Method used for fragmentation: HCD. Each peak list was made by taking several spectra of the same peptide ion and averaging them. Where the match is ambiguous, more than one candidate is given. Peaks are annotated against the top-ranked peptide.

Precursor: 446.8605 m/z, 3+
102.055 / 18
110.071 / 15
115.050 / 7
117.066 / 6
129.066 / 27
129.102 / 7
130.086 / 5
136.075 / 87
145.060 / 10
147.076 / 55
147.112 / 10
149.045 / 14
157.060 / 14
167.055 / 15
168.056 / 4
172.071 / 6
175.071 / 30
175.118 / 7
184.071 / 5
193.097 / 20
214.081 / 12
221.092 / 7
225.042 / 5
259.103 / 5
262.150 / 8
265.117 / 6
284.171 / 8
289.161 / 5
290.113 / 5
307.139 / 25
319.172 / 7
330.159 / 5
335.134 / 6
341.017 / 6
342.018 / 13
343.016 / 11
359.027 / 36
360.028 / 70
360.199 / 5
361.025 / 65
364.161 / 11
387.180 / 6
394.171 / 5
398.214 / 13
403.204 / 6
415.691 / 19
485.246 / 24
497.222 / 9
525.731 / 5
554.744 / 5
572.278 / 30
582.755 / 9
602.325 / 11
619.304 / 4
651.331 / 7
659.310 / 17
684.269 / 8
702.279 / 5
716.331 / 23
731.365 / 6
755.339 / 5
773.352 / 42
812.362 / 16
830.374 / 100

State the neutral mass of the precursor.
Taking the proton mass 1.00728 off the m/z and then multiplying by 3 gives 1337.560 Da.

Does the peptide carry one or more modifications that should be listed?
No modifications to list.

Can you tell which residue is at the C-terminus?
K = lysine.

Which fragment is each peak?
y1 +K = 147.112; y2 +H = 284.171; y4 +GG = 398.214; y5 +S = 485.246; y6 +S = 572.278; y7 +S = 659.310; y7^2+ = 330.159; y8 +G = 716.331; y9 +G = 773.352; y9^2+ = 387.180; y10 +G = 830.374; y10^2+ = 415.691; y11^2+ +Y = 497.222; y12^2+ +G = 525.731; y14^2+ +GG = 582.755; b2 +SS = 175.071; y1-H2O = 129.102; y1-NH3 = 130.086; y9-H2O = 755.339; y10-H2O = 812.362; b2-H2O = 157.060; b3-H2O = 214.081; a2 = 147.076; internal GG = 115.050; internal SG-CO = 117.066; internal SG = 145.060; internal GGG = 172.071; internal GY-CO = 193.097; internal GY = 221.092; internal SGGG = 259.103; internal GGGY = 335.134; immonium H = 110.071; immonium Y = 136.075

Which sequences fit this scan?
SSGGGYGGGSSSGGHK
Estimated probability: 99%

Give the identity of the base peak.
What appears at m/z 830.374 is y10, namely the last 10 residues (GGGSSSGGHK), charge 1+.